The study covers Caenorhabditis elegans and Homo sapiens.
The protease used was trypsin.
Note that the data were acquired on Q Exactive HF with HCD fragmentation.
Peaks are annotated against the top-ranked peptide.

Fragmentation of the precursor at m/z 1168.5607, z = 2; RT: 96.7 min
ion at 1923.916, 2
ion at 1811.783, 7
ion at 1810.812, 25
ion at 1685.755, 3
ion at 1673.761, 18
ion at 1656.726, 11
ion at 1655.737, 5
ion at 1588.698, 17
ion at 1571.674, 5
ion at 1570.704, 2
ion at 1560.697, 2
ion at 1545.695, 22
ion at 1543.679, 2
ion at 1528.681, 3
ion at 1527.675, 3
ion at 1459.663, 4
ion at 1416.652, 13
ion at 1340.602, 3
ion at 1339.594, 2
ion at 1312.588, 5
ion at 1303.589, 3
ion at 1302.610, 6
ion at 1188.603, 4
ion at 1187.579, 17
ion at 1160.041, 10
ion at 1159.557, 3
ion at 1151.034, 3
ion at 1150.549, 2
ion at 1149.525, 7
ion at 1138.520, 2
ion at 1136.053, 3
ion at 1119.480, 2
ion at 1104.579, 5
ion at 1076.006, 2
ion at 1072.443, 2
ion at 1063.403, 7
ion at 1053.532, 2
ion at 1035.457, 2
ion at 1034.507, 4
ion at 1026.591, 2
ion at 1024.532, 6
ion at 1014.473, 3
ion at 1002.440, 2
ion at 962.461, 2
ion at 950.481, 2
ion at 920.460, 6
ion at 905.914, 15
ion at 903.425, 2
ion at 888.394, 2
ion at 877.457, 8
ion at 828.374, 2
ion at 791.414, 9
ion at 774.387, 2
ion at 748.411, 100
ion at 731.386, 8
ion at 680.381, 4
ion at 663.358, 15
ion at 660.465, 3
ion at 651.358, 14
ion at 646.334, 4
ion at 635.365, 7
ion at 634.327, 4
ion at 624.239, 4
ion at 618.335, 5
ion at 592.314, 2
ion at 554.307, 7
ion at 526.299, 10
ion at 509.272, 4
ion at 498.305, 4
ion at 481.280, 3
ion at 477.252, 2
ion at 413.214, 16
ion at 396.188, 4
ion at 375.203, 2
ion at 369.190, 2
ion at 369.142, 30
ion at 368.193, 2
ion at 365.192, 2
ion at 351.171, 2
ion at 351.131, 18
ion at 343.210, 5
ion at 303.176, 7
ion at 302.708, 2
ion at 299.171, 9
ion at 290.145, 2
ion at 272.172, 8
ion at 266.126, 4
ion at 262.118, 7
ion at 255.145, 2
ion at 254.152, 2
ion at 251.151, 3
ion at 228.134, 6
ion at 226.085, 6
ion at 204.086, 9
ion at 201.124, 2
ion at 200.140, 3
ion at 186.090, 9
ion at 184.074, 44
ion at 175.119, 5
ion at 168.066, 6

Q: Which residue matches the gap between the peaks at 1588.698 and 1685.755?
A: The match is proline (P): gap 97.057, residue mass 97.053.

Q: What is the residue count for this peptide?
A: Length: 20 residues.

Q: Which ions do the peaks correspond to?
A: 175.119: y1, 186.090: b2, 200.140: NL-28 internal, 228.134: NL internal, 251.151: IH internal, 255.145: y2-17, 266.126: HQ internal, 272.172: y2, 299.171: b3, 343.210: y3, 365.192: NIH internal, 396.188: b4-17, 413.214: b4, 498.305: a5, 509.272: b5-17, 526.299: b5, 554.307: y5, 634.327: y6-17, 635.365: a6, 646.334: b6-17, 651.358: y6, 663.358: b6, 731.386: y7-17, 748.411: y7, 774.387: b7-17, 791.414: b7, 828.374: y14-18^2+, 877.457: y8, 903.425: b8-17, 905.914: y15^2+, 920.460: b8, 962.461: y16^2+, 1024.532: y9, 1034.507: b9, 1076.006: y18^2+, 1149.525: b10, 1159.557: precursor-18^2+, 1160.041: precursor-17^2+, 1187.579: y10, 1302.610: y11, 1312.588: b11, 1416.652: y12, 1459.663: b12, 1527.675: y13-18, 1528.681: y13-17, 1545.695: y13, 1570.704: b13-18, 1571.674: b13-17, 1588.698: b13, 1655.737: y14-18, 1656.726: y14-17, 1673.761: y14, 1685.755: b14, 1810.812: y15, 1923.916: y16

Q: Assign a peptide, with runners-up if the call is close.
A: ANLNIHQENDYFEPPPNAPR
Certainty: near certain, 99%